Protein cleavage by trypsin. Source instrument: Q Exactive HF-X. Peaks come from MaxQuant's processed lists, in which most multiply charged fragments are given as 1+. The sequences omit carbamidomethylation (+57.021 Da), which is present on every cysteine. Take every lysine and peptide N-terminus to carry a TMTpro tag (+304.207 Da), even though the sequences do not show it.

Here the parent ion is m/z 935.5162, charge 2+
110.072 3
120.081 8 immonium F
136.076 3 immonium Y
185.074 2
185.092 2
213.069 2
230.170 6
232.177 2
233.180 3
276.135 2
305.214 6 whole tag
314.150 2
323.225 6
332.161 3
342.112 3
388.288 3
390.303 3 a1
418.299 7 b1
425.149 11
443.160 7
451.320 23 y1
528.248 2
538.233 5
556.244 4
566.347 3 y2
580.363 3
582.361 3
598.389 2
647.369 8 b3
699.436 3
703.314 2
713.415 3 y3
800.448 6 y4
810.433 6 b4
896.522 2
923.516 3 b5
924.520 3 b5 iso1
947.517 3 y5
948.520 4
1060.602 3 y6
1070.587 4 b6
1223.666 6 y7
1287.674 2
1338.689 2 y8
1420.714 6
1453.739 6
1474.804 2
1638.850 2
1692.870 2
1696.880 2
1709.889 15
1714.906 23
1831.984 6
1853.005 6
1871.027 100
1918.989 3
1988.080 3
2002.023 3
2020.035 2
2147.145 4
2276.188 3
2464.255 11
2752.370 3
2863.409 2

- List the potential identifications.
  INDYIFSFDK - high

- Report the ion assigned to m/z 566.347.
  m/z: 566.347 | Ion: y2 | Description: the last 2 residues (DK), charge 1+

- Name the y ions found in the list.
  y1, y2, y3, y4, y5, y6, y7 and y8.

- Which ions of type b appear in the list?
  b1, b3, b4, b5 and b6.